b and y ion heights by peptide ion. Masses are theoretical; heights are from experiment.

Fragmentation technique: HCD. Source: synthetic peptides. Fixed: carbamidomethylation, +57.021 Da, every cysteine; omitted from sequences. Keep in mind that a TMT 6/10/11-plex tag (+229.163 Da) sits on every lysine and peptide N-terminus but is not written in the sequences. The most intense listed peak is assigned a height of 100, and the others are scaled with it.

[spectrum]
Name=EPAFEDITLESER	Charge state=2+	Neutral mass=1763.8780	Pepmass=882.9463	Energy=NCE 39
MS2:
359.213 100 (b1), 847.452 40 (y7), 1406.680 38 (y12),
175.119 37 (y1), 391.194 29 (y3), 918.441 28 (b6),
527.303 14 (b3), 962.479 10 (y8), 674.371 9 (b4),
803.414 9 (b5), 734.368 8 (y6), 456.266 7 (b2),
520.236 6 (y4), 1091.521 6 (y9), 1238.590 6 (y10),
304.162 5 (y2), 633.320 5 (y5), 1031.525 5 (b7),
1309.627 5 (y11), 1132.572 4 (b8), 703.844 2 (y12 2+),
1374.699 2 (b10), 1590.774 2 (b12), 655.317 1 (y11 2+),
1245.656 1 (b9)

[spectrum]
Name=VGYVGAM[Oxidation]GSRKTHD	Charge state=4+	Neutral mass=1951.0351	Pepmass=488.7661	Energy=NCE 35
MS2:
549.323 100 (b3), 652.833 52 (y10 2+), 386.260 36 (b2),
515.286 22 (y7 2+), 588.803 18 (y8 2+), 705.413 16 (b5),
624.322 9 (y9 2+), 648.392 8 (b4), 435.557 6 (y10 3+),
612.324 6 (b10 2+), 416.550 5 (y9 3+), 329.239 4 (b1),
702.367 4 (y11 2+), 392.871 3 (y8 3+), 776.450 3 (b6),
271.104 2 (y2), 486.775 2 (y6 2+), 561.320 2 (b12 3+),
134.045 1 (y1), 468.580 1 (y11 3+)

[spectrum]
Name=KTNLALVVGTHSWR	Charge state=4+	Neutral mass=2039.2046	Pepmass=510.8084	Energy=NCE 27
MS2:
550.366 100 (b6 2+), 599.900 66 (b7 2+), 493.824 55 (b5 2+),
293.148 24 (y4 2+), 743.358 23 (y6), 421.717 22 (y7 2+),
448.230 19 (y3), 372.183 15 (y6 2+), 458.305 15 (b4 2+),
585.289 14 (y4), 677.945 11 (b9 2+), 842.427 11 (y7),
343.672 10 (y5 2+), 649.434 9 (b8 2+), 531.668 7 (b11 3+),
401.763 6 (b3 2+), 471.251 6 (y8 2+), 728.469 6 (b10 2+),
686.337 5 (y5), 361.198 4 (y2), 175.119 3 (y1),
560.678 3 (b12 3+), 294.218 2 (b1 2+), 941.495 2 (y8),
527.793 1 (y9 2+)

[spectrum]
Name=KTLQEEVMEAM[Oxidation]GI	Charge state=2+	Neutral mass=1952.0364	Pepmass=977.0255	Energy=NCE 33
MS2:
773.931 100 (b9 2+), 809.450 77 (b10 2+), 643.890 68 (b7 2+),
594.355 48 (b6 2+), 709.410 46 (b8 2+), 336.159 19 (y3),
882.967 16 (b11 2+), 1187.704 16 (b6), 1286.772 15 (b7),
1546.855 9 (b9), 1417.812 8 (b8), 407.196 7 (y4),
587.428 7 (b1), 911.478 7 (b12 2+), 929.618 6 (b4),
1058.661 6 (b5), 801.560 5 (b3), 1617.892 4 (b10),
667.279 3 (y6), 688.476 3 (b2), 189.123 2 (y2)

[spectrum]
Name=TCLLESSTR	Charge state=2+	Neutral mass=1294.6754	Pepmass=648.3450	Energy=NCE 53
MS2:
491.249 100 (b2), 175.119 70 (y1), 604.333 46 (b3),
331.218 42 (b1), 450.231 21 (y4), 276.167 11 (y2),
717.417 11 (b4), 363.199 7 (y3), 846.459 5 (b5),
579.273 3 (y5), 692.357 3 (y6), 805.441 3 (y7)